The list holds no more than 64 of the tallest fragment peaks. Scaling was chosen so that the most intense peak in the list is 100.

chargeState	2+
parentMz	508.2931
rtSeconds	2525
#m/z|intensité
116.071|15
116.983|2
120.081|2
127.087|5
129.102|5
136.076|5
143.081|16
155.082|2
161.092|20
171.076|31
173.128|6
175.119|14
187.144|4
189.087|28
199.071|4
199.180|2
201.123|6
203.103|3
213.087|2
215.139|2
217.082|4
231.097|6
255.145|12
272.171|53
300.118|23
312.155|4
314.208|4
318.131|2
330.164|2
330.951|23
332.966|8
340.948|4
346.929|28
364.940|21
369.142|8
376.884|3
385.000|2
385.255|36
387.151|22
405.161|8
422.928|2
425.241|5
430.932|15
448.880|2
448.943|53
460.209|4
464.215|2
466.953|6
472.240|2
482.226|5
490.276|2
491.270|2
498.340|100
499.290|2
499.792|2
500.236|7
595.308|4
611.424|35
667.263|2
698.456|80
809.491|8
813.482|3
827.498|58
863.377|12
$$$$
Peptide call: STESILIPR
Posterior probability: 99%
Mass error: +0.7 ppm; Matched intensity: 68%; Precursor neutral mass: 1014.572 Da
Peak identities:
161.092	a2
171.076	b2-H2O
173.128	SI-CO internal
175.119	y1
189.087	b2
199.071	ES-H2O internal
201.123	SI internal
203.103	TE-CO internal
213.087	TE-H2O internal
217.082	ES internal
231.097	TE internal
255.145	y2-NH3
272.171	y2
300.118	b3-H2O
312.155	ESI-H2O internal
314.208	SIL internal
318.131	b3
330.164	ESI internal
385.255	y3
387.151	b4-H2O
405.161	b4
498.340	y4
499.290	prec-H2O(2+)
499.792	prec-H2O(2+) isotope
500.236	b5-H2O
611.424	y5
698.456	y6
809.491	y7-H2O
827.498	y7

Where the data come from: The sample analysed here came from Homo sapiens. Tandem mass spectra were obtained by HCD.